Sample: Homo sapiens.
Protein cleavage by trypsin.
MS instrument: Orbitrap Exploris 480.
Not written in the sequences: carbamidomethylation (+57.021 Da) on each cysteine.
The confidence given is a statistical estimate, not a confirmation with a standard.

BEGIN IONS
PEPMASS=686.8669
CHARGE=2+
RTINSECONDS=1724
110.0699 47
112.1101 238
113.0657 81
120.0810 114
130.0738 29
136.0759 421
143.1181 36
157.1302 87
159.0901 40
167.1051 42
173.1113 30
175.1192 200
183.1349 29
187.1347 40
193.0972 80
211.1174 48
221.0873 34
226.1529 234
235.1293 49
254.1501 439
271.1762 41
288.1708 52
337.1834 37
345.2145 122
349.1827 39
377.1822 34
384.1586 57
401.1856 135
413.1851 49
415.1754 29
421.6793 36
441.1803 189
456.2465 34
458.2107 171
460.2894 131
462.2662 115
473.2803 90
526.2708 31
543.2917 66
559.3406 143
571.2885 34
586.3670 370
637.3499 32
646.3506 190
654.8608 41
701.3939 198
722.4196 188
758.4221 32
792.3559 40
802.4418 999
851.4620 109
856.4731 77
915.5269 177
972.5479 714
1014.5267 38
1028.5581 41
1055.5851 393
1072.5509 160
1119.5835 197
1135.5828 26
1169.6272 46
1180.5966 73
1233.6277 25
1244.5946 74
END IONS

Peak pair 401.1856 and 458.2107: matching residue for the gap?
The distance between the peaks is 57.0251, which fits the residue mass of glycine (G), 57.0215.

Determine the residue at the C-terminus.
That is arginine (R).

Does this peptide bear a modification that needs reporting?
Yes. To be listed: an acetaldehyde adduct on the N-terminus and oxidation on M3.

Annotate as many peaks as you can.
y1	175.1192
y4	473.2803
y5	586.3670
y6	701.3939
y7	802.4418
y8	915.5269
y9	972.5479
y10	1119.5835
y11	1233.6277
b2	254.1501
b3	401.1856
b4	458.2107
b5	571.2885
y2-17	271.1762
y10-64	1055.5851
y11-64	1169.6272
b3-17	384.1586
b4-17	441.1803
b11-18	1180.5966
a1	112.1101
a2	226.1529

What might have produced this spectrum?
[Delta:H(2)C(2)]-LNM[Oxidation]GITDLQGLR, 85%